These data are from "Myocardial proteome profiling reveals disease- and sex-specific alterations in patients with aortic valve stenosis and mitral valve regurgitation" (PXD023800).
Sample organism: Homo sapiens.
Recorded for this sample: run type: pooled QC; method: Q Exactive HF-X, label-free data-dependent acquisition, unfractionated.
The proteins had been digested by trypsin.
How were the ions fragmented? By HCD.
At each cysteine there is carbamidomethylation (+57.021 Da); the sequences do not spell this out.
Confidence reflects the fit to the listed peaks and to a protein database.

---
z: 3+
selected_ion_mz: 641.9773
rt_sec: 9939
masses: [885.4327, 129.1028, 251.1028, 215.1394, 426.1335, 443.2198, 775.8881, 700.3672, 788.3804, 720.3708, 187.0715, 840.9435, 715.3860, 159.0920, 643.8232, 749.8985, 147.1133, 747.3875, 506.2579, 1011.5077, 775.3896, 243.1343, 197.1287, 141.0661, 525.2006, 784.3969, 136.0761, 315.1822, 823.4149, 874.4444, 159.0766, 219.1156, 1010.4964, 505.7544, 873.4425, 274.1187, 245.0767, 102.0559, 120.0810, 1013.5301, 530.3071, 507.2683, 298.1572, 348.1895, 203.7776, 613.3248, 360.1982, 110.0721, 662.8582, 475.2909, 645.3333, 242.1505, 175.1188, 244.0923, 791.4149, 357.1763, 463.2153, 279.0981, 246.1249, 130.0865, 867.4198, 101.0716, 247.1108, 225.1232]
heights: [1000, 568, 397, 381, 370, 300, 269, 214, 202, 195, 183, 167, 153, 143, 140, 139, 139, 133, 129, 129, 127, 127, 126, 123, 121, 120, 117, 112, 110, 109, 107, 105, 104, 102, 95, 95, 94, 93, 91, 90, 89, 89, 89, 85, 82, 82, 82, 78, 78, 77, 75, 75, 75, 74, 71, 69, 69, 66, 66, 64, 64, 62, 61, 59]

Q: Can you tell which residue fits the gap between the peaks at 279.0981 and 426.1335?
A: Taking the difference yields 147.0354, in agreement with methionine (M) with oxidation, residue mass 147.0354.

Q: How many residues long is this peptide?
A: A total of 17 residues.

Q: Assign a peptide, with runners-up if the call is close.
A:
1. DYM(ox)VISWKPPLDDGGSK - 99%

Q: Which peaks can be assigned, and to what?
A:
129.10	y1-H2O
130.09	y1-NH3
136.08	imm. Y
147.11	y1
159.09	imm. W
219.12	internal M(ox)V-CO
246.12	internal SW-CO
247.11	internal M(ox)V
251.10	a2
274.12	internal SW
279.10	b2
315.18	internal WK
348.19	y4
360.20	internal M(ox)VI
426.13	b3
443.22	y9 2+
463.22	y5
507.27	y10 2+
525.20	b4
643.82	y12 2+
700.37	y13 2+
749.90	y14 2+
788.38	y8
791.41	y15-CH4SO 2+
823.41	y15 2+
867.42	y9-H2O
885.43	y9
1013.53	y10

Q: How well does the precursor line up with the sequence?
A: We calculate m/z 641.9767, so the error is +0.9 ppm.

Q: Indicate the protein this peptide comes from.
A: Titin (TTN, Q8WZ42), residues 17854 to 17870.

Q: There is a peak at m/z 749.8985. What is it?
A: The ion y14 2+ accounts for m/z 749.8985: the last 14 residues (VISWKPPLDDGGSK), charge 2+.

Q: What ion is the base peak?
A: Identity of m/z 885.4327: y9 - the last 9 residues (PPLDDGGSK), charge 1+.